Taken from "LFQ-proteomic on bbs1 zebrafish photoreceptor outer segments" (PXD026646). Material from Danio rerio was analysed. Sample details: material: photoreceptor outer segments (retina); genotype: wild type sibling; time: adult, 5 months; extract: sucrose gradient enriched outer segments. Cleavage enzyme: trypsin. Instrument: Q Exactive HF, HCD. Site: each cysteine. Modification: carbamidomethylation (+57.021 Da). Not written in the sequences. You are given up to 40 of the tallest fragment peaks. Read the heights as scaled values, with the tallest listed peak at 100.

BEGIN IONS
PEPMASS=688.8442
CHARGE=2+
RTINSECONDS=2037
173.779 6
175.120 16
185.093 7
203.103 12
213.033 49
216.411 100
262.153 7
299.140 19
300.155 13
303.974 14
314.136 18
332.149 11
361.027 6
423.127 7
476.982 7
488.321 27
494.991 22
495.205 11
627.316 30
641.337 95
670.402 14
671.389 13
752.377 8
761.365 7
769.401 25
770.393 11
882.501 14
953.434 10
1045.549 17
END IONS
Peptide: TTEYLQPNPASR
Posterior probability: 99%
Other contenders: -
Molecular formula: C59H93N17O21
Theoretical neutral mass: 1375.6732 Da
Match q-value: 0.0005
Measured neutral mass: 1375.674 Da
Peak assignments: y1 = 175.120, y2 = 262.153, y6 = 641.337, y7 = 769.401, y8 = 882.501, y9 = 1045.549, b2 = 203.103, b3 = 332.149, b4 = 495.205, y7-17 = 752.377, b2-18 = 185.093, b3-18 = 314.136